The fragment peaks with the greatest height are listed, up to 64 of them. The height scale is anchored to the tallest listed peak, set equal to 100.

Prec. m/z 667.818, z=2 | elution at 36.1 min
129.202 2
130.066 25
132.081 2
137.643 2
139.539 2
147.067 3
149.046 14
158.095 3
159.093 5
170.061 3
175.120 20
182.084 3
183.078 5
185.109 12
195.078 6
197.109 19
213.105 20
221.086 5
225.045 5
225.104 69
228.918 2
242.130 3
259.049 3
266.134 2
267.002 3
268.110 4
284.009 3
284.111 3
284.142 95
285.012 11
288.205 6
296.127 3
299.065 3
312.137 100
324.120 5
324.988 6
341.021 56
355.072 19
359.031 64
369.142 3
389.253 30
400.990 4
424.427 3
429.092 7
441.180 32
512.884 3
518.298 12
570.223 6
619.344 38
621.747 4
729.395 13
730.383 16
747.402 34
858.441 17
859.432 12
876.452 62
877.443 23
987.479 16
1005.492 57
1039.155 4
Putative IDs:
#1 (+42.01)-TWEEQTETLR (confidence 99%)
Modifications: acetylation on the N-terminus | Monoisotopic mass: 1333.6150 Da | Bond coverage: 8 of 9
Fragment matches: y1-NH3 (158.095), imm(W) (159.093), y1 (175.120), y2 (288.205), b2-H2O (312.137), y3 (389.253), b3-H2O (441.180), y4 (518.298), b4-H2O (570.223), y5 (619.344), y6-H2O (729.395), y6-NH3 (730.383), y6 (747.402), y7-H2O (858.441), y7 (876.452), y8-H2O (987.479), y8 (1005.492)

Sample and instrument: The sample under study is from Homo sapiens. The digest was prepared with trypsin. Peptide fragmentation: HCD.